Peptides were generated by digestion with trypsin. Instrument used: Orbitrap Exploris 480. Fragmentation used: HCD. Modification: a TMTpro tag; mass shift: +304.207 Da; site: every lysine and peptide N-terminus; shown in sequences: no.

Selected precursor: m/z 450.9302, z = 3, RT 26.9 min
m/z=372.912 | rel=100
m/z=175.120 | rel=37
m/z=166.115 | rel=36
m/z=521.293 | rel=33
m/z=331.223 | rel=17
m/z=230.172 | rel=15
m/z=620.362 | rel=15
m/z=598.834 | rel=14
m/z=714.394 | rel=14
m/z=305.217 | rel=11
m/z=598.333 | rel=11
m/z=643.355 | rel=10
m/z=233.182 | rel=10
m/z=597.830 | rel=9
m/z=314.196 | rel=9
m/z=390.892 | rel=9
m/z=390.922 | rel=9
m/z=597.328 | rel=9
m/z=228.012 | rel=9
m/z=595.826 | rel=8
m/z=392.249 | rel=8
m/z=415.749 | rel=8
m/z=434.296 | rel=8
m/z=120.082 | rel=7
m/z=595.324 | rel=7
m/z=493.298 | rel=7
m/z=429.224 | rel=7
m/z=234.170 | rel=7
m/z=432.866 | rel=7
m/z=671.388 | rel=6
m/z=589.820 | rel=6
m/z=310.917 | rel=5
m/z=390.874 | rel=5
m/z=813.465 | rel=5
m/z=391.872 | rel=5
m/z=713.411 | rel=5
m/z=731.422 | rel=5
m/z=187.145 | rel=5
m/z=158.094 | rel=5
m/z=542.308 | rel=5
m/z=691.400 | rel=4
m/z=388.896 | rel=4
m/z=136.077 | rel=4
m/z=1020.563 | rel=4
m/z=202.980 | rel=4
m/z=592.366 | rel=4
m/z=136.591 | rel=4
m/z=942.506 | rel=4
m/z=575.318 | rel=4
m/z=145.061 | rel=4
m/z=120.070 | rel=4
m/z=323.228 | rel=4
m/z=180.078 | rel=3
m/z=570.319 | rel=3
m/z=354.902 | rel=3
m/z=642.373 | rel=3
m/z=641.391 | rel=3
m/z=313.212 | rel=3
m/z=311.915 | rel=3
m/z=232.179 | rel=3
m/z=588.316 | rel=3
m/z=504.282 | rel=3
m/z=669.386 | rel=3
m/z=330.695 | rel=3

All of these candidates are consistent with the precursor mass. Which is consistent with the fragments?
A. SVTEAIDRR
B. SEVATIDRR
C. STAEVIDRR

Best fit: B

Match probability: 99%
Fragment matches:
m/z 158.094: y_1-NH3
m/z 166.115: y_2++
m/z 175.120: y_1
m/z 305.217: whole tag
m/z 313.212: y_2-H2O
m/z 314.196: y_2-NH3
m/z 330.695: y_5++
m/z 331.223: y_2
m/z 392.249: b_1
m/z 415.749: y_7++
m/z 429.224: y_3-NH3
m/z 493.298: a_2
m/z 521.293: b_2
m/z 542.308: y_4-NH3
m/z 592.366: a_3
m/z 620.362: b_3
m/z 642.373: y_5-H2O
m/z 643.355: y_5-NH3
m/z 691.400: b_4
m/z 713.411: y_6-H2O
m/z 714.394: y_6-NH3
m/z 731.422: y_6
m/z 813.465: y_7-NH3
m/z 942.506: y_8-NH3
m/z 1020.563: b_7